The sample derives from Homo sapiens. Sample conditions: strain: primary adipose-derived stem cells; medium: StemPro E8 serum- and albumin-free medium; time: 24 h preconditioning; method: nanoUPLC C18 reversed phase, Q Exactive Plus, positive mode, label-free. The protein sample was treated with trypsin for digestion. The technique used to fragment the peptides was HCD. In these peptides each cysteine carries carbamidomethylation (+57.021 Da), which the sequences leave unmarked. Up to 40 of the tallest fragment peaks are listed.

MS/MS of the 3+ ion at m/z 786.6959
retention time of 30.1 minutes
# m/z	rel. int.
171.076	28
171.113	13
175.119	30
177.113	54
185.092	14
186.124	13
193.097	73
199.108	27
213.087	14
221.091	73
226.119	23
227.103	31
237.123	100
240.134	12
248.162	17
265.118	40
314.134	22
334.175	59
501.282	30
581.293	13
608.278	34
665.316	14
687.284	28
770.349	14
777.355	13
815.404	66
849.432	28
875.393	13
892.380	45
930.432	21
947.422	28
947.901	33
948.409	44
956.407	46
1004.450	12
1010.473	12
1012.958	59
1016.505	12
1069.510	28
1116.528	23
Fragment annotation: a2 193.10, b2 221.09, y2 248.16, b3 334.18, y5 608.28, y13(2+) 770.35, y15(2+) 892.38, y16-18(2+) 947.42, y16-17(2+) 947.90, y16-17(2+) iso1 948.41, y16(2+) 956.41, y17-17(2+) 1004.45, y17(2+) 1012.96, y18(2+) 1069.51
What it could be:
- GYILQEDGRSCKDLDECATK (prob. 90%)
Mods: only the fixed ones | Formula: C96H156N28O37S2 | Theoretical neutral mass: 2357.0628 Da | Mass error: +1.3 ppm | Explained intensity: 45% | Backbone bonds with an ion: 7 of 19 | Protein: Fibrillin-1 (FBN1, P35555) | Taxon: Homo sapiens | Precursor neutral mass: 2357.066 Da